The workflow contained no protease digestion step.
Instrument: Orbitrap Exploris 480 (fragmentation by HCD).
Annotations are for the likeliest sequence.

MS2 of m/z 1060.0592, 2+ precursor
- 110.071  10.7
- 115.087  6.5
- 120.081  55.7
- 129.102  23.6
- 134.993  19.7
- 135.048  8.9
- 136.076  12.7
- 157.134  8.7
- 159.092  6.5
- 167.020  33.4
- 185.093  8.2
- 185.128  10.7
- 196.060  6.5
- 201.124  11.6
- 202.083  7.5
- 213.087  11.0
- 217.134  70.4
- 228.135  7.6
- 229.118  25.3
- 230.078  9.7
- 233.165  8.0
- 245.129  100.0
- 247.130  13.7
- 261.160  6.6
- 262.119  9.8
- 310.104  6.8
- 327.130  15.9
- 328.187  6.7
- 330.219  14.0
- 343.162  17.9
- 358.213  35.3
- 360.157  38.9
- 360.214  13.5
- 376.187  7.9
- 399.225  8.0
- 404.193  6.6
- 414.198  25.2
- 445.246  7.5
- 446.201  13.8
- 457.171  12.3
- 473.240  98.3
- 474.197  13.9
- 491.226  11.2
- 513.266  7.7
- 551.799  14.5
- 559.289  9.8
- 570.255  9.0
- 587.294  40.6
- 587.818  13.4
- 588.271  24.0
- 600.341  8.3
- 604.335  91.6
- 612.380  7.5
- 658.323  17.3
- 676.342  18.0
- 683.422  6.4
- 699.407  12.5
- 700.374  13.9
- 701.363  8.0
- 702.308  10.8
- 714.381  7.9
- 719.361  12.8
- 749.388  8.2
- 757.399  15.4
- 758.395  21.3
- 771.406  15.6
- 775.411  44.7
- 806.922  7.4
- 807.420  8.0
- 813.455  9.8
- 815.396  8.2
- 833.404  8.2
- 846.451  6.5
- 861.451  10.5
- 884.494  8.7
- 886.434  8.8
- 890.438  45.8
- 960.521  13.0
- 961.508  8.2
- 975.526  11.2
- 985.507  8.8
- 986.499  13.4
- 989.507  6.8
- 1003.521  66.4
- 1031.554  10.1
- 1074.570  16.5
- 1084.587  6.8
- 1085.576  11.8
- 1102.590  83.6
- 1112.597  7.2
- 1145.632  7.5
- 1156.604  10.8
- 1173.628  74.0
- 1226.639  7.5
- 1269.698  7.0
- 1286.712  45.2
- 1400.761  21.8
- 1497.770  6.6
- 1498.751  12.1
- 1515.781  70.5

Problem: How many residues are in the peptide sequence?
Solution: 20 amino acid residues.

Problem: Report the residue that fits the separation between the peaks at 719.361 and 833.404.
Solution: A gap of 114.043 fits asparagine (N), residue mass 114.043.

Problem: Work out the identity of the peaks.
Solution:
115.087	a2
120.081	Imm-F
157.134	int. AI-CO
185.093	int. DP-CO
185.128	int. AI
202.083	int. NS
213.087	int. DP
217.134	int. PF-CO
228.135	int. IN
229.118	y2-H2O
230.078	int. ND
233.165	int. FI-CO
245.129	int. PF
247.130	y2
261.160	int. FI
262.119	int. FN
327.130	int. NDP
328.187	int. VDI
343.162	int. IND
358.213	int. PFI
360.157	int. DPF
360.214	y3
376.187	int. FID
399.225	int. DIVA
404.193	b4
414.198	int. AIND
473.240	int. DPFI
474.197	b5-NH3
491.226	b5
551.799	b11^2
604.335	y5
676.342	b7
719.361	y6
749.388	b15-H2O^2
757.399	b8-H2O
758.395	b15^2
775.411	b8
806.922	b16^2
807.420	b16^2 isotope
815.396	y7-H2O
833.404	y7
890.438	b9
975.526	a10
985.507	b10-H2O
986.499	b10-NH3
1003.521	b10
1084.587	b11-H2O
1102.590	b11
1145.632	a12
1156.604	b12-NH3
1173.628	b12
1286.712	b13
1400.761	b14
1497.770	b15-H2O
1498.751	b15-NH3
1515.781	b15

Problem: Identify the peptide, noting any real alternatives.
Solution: AAFNSGKVDIVAINDPFIDL - 99%

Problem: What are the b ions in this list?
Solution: b4, b5, b7, b8, b9, b10, b11, b12, b13, b14, b15 and b16.

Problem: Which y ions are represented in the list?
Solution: y2, y3, y5, y6 and y7.